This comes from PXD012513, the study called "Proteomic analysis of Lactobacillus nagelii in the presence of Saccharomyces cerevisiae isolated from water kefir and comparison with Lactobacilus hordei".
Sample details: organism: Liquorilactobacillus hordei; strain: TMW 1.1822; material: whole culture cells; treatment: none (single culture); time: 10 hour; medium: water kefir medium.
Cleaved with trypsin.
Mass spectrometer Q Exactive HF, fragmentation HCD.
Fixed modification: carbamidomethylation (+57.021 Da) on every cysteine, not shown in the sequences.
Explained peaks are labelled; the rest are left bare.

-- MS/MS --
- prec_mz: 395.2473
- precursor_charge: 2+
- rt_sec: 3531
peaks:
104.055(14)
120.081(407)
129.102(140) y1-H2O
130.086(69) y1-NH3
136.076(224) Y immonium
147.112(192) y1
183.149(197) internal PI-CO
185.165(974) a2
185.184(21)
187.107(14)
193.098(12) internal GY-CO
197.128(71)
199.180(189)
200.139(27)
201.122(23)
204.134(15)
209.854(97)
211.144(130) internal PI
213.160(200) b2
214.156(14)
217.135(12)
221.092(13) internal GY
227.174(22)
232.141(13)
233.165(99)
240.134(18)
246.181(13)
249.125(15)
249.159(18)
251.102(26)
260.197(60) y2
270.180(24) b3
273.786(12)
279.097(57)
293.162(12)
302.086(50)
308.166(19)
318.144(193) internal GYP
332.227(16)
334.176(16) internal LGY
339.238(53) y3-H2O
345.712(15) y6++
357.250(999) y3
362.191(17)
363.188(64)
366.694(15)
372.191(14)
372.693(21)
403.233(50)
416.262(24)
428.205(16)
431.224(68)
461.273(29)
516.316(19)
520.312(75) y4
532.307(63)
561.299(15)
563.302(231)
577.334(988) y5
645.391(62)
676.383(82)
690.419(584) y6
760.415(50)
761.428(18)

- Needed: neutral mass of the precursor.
  788.480 Da, calculated as (m/z − 1.00728) × 2.

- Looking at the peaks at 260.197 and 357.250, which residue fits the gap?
  The spacing comes out at 97.053. That corresponds to proline (P), residue mass 97.053.

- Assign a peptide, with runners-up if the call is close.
  VLGYPIK, 99%